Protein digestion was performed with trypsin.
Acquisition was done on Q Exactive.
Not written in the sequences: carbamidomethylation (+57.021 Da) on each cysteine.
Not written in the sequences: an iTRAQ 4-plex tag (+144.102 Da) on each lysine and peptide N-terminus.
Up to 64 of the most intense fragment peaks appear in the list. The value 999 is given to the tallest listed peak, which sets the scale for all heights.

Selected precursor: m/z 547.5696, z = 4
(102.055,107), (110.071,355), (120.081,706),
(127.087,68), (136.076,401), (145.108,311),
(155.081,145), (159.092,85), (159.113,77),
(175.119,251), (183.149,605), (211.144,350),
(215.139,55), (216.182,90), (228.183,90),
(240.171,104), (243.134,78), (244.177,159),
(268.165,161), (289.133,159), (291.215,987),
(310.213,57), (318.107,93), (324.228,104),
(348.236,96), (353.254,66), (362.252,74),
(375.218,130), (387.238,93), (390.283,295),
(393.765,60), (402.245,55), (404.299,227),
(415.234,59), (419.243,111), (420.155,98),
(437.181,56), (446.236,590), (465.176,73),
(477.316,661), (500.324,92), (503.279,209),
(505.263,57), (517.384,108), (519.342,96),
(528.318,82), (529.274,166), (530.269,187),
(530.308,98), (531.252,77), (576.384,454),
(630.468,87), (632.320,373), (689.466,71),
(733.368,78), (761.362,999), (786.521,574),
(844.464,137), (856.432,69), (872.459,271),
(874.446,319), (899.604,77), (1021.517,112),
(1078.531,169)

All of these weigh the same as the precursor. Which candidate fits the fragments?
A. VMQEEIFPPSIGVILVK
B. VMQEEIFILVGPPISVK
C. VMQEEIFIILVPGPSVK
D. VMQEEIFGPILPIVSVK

Answer: D
Count of matched b and y ions: 9 for A, 10 for B, 10 for C and 16 for D.

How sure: confident
Identified fragments: 102.055 (E immonium), 120.081 (F immonium), 127.087 (int(GP-CO)), 145.108 (cleaved tag), 155.081 (int(GP)), 183.149 (int(PI-CO)), 211.144 (int(PI)), 215.139 (int(EI-CO)), 216.182 (a1), 243.134 (int(EI)), 244.177 (b1), 268.165 (int(GPI)), 291.215 (y1), 310.213 (int(PIV)), 324.228 (int(PIL)), 375.218 (b2), 390.283 (y2), 393.765 (y6^2), 415.234 (int(IFGP)), 477.316 (y3), 503.279 (b3), 576.384 (y4), 632.320 (b4), 689.466 (y5), 733.368 (a5), 761.362 (b5), 786.521 (y6), 856.432 (b6-H2O), 874.446 (b6), 899.604 (y7), 1021.517 (b7), 1078.531 (b8)